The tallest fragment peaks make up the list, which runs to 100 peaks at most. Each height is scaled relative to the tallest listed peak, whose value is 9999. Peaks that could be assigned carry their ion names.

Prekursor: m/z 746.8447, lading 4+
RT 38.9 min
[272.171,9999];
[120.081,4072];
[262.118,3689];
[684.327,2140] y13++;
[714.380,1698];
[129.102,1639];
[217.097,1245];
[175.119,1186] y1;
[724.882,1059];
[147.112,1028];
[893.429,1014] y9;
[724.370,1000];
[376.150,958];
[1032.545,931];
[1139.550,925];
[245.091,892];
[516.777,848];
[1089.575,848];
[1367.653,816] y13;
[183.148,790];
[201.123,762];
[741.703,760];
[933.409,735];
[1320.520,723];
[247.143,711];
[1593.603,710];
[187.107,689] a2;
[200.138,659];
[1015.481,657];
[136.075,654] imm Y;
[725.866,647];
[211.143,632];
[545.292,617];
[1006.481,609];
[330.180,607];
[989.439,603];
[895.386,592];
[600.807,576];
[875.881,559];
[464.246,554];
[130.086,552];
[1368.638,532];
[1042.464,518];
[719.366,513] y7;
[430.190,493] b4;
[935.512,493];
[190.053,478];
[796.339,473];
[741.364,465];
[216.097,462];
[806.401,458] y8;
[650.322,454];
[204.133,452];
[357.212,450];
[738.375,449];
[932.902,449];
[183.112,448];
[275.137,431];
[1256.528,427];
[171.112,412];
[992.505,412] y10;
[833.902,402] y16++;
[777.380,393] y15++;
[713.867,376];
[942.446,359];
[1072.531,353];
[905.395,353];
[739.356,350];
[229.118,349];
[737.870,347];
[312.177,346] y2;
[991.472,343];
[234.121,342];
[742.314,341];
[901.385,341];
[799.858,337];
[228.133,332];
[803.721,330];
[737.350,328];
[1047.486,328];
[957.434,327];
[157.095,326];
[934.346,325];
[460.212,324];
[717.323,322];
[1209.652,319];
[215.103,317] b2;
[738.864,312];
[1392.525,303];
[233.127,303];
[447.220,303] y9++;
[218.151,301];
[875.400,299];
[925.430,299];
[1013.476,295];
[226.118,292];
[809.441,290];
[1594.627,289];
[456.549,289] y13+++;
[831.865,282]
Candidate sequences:
- DVNTM(ox)PGPTQNM(ox)LSVPYDVSSGGGVHHR (90%)
PTMs: oxidation on M5 and oxidation on M12
Precursor error: -1.9 ppm
Explained intensity: 14%
Cleavages seen: 11 of 27
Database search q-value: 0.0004
Measured neutral mass: 2983.350 Da
Residues the ladder does not order: D1-V2, N3-T4, M5-M12, S14-V15, P16-D18, G22-H26

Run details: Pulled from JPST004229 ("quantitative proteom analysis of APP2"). In terms of species, the sample is from Arabidopsis thaliana. The study examines how Rubisco large subunit (RbcL) in Arabidopsis is processed at its N-terminus by chloroplast aminopeptidases (MetAP1C, AMPP2) and the acetyltransferase GNAT7. It asks how disrupting this pathway affects Rubisco assembly, stimulation and stability. This dataset is a quantitative proteome analysis related to AMPP2. Digested with trypsin. The mass spectrometer used was Orbitrap Exploris 480, with HCD as the fragmentation method.